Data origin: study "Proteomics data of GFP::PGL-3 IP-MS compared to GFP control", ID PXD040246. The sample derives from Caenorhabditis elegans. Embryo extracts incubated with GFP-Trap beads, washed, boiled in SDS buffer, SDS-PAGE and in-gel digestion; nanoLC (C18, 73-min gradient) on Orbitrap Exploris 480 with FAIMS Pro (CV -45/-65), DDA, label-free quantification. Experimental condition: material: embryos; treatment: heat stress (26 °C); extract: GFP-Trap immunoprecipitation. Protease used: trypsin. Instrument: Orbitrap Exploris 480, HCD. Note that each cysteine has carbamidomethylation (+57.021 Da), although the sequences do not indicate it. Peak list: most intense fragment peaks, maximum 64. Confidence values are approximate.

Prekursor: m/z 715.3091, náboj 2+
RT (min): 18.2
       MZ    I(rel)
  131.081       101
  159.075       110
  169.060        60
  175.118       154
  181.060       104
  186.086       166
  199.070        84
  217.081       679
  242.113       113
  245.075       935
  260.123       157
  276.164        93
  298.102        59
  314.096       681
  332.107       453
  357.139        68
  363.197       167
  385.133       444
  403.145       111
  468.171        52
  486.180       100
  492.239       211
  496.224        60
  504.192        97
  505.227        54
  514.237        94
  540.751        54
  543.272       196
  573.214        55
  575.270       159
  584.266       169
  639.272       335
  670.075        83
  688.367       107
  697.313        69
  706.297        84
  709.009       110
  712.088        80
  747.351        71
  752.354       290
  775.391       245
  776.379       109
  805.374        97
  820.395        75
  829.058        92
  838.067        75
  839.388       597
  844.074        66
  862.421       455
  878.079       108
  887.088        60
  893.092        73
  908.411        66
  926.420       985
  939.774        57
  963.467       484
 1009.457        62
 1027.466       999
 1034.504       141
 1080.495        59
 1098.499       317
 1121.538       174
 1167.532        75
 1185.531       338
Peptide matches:
  DESATSSLM(+15.99)ESTR | 99%
Modifications: oxidation on M9 | Formula: C54H92N16O27S | Calculated mass: 1428.6039 Da | Precursor mass error: -0.1 ppm | Bond coverage: 11 of 12 | From protein: HTH OST-type domain-containing protein (lotr-1, A5Z2T6) | Order not fixed by the main ion series: D1-E2
Peaks accounted for: 1027.466 -> y9 | 926.420 -> y8 | 245.075 -> b2 | 314.096 -> b3-H2O | 217.081 -> a2 | 839.388 -> y7 | 963.467 -> y9-CH4SO | 862.421 -> y8-CH4SO | 332.107 -> b3 | 385.133 -> b4-H2O | 1185.531 -> y11 | 639.272 -> y5 | 1098.499 -> y10 | 752.354 -> y6 | 775.391 -> y7-CH4SO | 492.239 -> y4 | 1121.538 -> y11-CH4SO | 584.266 -> y11-H2O^2 | 363.197 -> y3 | 260.123 -> int SAT | 175.118 -> y1 | 1034.504 -> y10-CH4SO | 242.113 -> int SAT-H2O | 403.145 -> b4 | 159.075 -> int SA | 131.081 -> int SA-CO | 486.180 -> b5-H2O | 504.192 -> b5 | 514.237 -> y9^2 | 276.164 -> y2 | 706.297 -> precursor-H2O^2 | 1167.532 -> y11-H2O | 908.411 -> y8-H2O | 1009.457 -> y9-H2O | 1080.495 -> y10-H2O | 573.214 -> b6-H2O | 505.227 -> y9-H2O^2 | 540.751 -> y10-H2O^2